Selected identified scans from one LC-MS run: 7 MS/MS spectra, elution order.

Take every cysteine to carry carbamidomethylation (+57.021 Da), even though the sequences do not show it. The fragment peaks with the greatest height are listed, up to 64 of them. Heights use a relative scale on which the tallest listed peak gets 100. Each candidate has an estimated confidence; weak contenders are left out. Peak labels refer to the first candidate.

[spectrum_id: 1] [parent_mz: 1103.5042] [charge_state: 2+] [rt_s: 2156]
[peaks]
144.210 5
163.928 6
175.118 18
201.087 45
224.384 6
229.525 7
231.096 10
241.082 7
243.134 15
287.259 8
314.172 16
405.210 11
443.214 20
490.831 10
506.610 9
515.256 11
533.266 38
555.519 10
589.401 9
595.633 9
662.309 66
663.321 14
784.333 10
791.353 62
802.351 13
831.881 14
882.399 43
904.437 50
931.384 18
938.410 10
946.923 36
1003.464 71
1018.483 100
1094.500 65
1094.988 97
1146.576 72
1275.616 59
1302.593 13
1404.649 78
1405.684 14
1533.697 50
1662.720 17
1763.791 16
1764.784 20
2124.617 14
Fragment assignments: 175.12 (y1 +R) | 405.21 (y3 +TE) | 533.27 (y4 +Q) | 662.31 (y5 +E) | 791.35 (y6 +E) | 904.44 (y7 +L) | 1018.48 (y8 +N) | 1146.58 (y9 +K) | 1275.62 (y10 +E) | 1404.65 (y11 +E) | 1533.70 (y12 +E) | 831.88 (y13^2 +E) | 1763.79 (y14 +T) | 882.40 (y14^2) | 946.92 (y15^2 +E) | 1003.46 (y16^2 +L) | 201.09 (b2 +AE) | 314.17 (b3 +L) | 443.21 (b4 +E) | 802.35 (b7 +TEE) | 931.38 (b8 +E) | 515.26 (y4-18) | 938.41 (y15-17^2) | 784.33 (b7-18) | 1094.50 (precursor-18^2) | 1094.99 (precursor-17^2) | 231.10 (int ET) | 243.13 (int EL) | 1764.78 (y14 isotope)
Interpretation: AELETEEEEKNLEEQTER - confident
Monoisotopic mass: 2204.9921 Da; Protein: G protein-activated inward rectifier potassium channel 2 (KCNJ6, P48051); Organism: Homo sapiens

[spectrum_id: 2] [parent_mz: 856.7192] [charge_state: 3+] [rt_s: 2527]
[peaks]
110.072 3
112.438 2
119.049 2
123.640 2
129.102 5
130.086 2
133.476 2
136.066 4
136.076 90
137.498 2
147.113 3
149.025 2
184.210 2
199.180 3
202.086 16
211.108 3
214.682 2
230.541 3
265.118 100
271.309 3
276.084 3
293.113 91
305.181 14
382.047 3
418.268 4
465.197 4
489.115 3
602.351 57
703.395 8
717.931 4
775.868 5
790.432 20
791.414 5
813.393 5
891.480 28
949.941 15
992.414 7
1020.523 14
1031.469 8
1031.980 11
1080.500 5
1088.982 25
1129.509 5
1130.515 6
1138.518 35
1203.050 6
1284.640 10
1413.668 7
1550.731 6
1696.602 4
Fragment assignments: 147.11 (y1 +K) | 305.18 (y3 +SA) | 418.27 (y4 +L) | 602.35 (y6 +PS) | 703.40 (y7 +T) | 790.43 (y8 +S) | 891.48 (y9 +T) | 1020.52 (y10 +E) | 1284.64 (y12 +TY) | 1413.67 (y13 +E) | 1550.73 (y14 +H) | 775.87 (y14^2) | 949.94 (y17^2 +NSF) | 1031.47 (y18^2 +Y) | 1088.98 (y19^2 +D) | 1138.52 (y20^2 +V) | 1203.05 (y21^2 +E) | 293.11 (b2 +YE) | 129.10 (y1-18) | 130.09 (y1-17) | 1129.51 (y20-18^2) | 265.12 (a2) | 110.07 (Imm-H) | 136.08 (Imm-Y)
Interpretation: YEVDYNSFHETYETSTPSLSAK - confident
Monoisotopic mass: 2567.1340 Da; Protein: G protein-activated inward rectifier potassium channel 2 (KCNJ6, P48051); Organism: Homo sapiens

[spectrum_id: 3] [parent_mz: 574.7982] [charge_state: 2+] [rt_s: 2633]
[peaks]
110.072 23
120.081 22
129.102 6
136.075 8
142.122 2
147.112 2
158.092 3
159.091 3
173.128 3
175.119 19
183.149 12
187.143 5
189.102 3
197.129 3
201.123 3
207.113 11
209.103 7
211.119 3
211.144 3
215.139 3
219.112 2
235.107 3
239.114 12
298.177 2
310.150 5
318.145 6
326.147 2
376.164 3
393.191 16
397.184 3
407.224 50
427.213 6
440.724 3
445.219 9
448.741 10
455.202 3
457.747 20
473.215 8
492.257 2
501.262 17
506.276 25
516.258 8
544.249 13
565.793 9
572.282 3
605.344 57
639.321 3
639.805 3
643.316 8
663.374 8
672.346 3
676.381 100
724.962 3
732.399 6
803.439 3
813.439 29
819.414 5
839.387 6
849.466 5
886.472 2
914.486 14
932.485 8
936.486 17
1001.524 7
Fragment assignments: 175.12 (y1 +R) | 393.19 (y3 +SM) | 506.28 (y4 +I) | 605.34 (y5 +V) | 676.38 (y6 +A) | 813.44 (y7 +H) | 407.22 (y7^2) | 914.49 (y8 +T) | 457.75 (y8^2) | 1001.52 (y9 +S) | 501.26 (y9^2) | 235.11 (b2 +FS) | 473.22 (b4 +TH) | 544.25 (b5 +A) | 643.32 (b6 +V) | 158.09 (y1-17) | 376.16 (y3-17) | 448.74 (y8-18^2) | 492.26 (y9-18^2) | 318.15 (b3-18) | 455.20 (b4-18) | 207.11 (a2) | 445.22 (a4) | 516.26 (a5) | 565.79 (precursor-18^2) | 173.13 (int IS-28) | 201.12 (int IS) | 209.10 (int HA) | 211.12 (int TH-28) | 239.11 (int TH) | 310.15 (int THA) | 326.15 (int STH) | 397.18 (int STHA) | 110.07 (Imm-H) | 120.08 (Imm-F)
Interpretation: FSTHAVISMR - confident
Monoisotopic mass: 1147.5808 Da; Protein: G protein-activated inward rectifier potassium channel 2 (KCNJ6, P48051); Organism: Homo sapiens

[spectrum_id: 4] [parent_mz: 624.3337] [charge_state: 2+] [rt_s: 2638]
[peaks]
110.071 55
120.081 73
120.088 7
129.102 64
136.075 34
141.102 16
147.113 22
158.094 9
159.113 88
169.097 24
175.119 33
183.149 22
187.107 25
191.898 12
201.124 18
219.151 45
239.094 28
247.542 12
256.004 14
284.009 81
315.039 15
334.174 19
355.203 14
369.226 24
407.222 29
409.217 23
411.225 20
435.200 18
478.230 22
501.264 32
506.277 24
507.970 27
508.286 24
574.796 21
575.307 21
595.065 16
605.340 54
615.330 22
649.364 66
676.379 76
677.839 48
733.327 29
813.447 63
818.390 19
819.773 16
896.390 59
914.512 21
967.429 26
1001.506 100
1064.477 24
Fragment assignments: 175.12 (y1 +R) | 506.28 (y4 +ISM) | 605.34 (y5 +V) | 676.38 (y6 +A) | 813.45 (y7 +H) | 407.22 (y7^2) | 1001.51 (y9 +ST) | 501.26 (y9^2) | 574.80 (y10^2 +F) | 334.17 (b3 +VFS) | 158.09 (y1-17) | 219.15 (a2) | 615.33 (precursor-18^2) | 409.22 (int THAV) | 110.07 (Imm-H) | 120.08 (Imm-F)
Interpretation: VFSTHAVISMR - confident
Monoisotopic mass: 1246.6492 Da; Protein: G protein-activated inward rectifier potassium channel 2 (KCNJ6, P48051); Organism: Homo sapiens

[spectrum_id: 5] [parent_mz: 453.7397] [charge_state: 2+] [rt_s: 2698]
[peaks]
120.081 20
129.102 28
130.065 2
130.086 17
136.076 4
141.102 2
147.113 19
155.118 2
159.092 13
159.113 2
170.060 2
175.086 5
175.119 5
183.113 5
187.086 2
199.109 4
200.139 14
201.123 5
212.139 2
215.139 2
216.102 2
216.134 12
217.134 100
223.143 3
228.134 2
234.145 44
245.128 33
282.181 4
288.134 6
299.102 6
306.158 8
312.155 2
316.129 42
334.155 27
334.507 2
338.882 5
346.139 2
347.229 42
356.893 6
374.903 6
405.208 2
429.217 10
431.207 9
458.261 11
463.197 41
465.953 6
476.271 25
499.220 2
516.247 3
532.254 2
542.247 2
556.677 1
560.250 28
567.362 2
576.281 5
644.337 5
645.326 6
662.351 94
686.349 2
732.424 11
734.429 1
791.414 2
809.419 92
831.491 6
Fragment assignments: 147.11 (y1 +K) | 234.15 (y2 +S) | 347.23 (y3 +I) | 476.27 (y4 +E) | 662.35 (y5 +W) | 809.42 (y6 +F) | 405.21 (y6^2) | 245.13 (b2 +PF) | 431.21 (b3 +W) | 560.25 (b4 +E) | 129.10 (y1-18) | 130.09 (y1-17) | 216.13 (y2-18) | 458.26 (y4-18) | 644.34 (y5-18) | 645.33 (y5-17) | 791.41 (y6-18) | 217.13 (a2) | 532.25 (a4) | 183.11 (int IS-18) | 201.12 (int IS) | 288.13 (int WE-28) | 306.16 (int FW-28) | 316.13 (int WE) | 334.16 (int FW) | 463.20 (int FWE) | 516.25 (int WEIS) | 576.28 (int FWEI) | 120.08 (Imm-F) | 159.09 (Imm-W)
Interpretation: PFWEISK - confident
Monoisotopic mass: 905.4647 Da; Protein: G protein-activated inward rectifier potassium channel 2 (KCNJ6, P48051); Organism: Homo sapiens

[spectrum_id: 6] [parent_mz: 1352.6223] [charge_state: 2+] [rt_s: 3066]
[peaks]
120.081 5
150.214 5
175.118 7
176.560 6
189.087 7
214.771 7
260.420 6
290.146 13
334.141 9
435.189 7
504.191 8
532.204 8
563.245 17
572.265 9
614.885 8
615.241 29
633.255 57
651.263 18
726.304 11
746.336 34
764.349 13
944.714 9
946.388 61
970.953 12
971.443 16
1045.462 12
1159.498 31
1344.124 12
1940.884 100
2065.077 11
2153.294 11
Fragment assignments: 175.12 (y1 +R) | 290.15 (y2 +D) | 563.25 (y5 +TGD) | 726.30 (y6 +Y) | 946.39 (y8 +GY) | 1045.46 (y9 +V) | 1159.50 (y10 +N) | 1940.88 (y17) | 970.95 (y17^2) | 189.09 (b2 +TS) | 504.19 (b5 +EGE) | 651.26 (b6 +F) | 764.35 (b7 +I) | 633.26 (b6-18) | 746.34 (b7-18) | 1344.12 (precursor-17^2) | 334.14 (int GEF) | 120.08 (Imm-F)
Interpretation: TSEGEFIPLNQTDINVGYYTGDDR - fairly confident
Monoisotopic mass: 2703.2300 Da; Protein: G protein-activated inward rectifier potassium channel 2 (KCNJ6, P48051); Organism: Homo sapiens

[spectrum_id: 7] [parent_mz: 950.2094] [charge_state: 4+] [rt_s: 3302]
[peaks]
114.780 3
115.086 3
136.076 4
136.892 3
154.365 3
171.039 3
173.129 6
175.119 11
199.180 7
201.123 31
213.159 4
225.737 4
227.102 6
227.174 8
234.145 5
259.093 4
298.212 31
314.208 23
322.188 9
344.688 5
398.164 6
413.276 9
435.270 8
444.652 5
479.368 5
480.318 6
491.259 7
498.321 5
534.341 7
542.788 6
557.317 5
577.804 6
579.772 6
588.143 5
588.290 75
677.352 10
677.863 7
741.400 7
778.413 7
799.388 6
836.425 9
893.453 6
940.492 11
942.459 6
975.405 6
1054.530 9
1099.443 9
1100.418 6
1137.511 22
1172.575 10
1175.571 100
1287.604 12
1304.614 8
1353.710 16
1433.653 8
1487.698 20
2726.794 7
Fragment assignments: 175.12 (y1 +R) | 322.19 (y2 +F) | 435.27 (y3 +L) | 534.34 (y4 +V) | 778.41 (y6 +ED) | 1175.57 (y10) | 588.29 (y10^2) | 1304.61 (y11 +E) | 1433.65 (y12 +E) | 1137.51 (y19^2) | 201.12 (b2 +SL) | 314.21 (b3 +L) | 413.28 (b4 +V) | 1353.71 (b14) | 579.77 (y10-17^2) | 173.13 (a2) | 199.18 (int LL-28) | 213.16 (int LV) | 227.10 (int PE) | 227.17 (int LL) | 259.09 (int EE) | 398.16 (int PQGD)
Interpretation: SLLVGGQELEGAQALGPEVQEEEEEPQGDEDVLFR via the M+1 peak - fairly confident
Monoisotopic mass: 3795.7963 Da; Protein: Mucosal addressin cell adhesion molecule 1 (MADCAM1, Q13477); Organism: Homo sapiens

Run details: The sample comes from Homo sapiens. These are HCD spectra.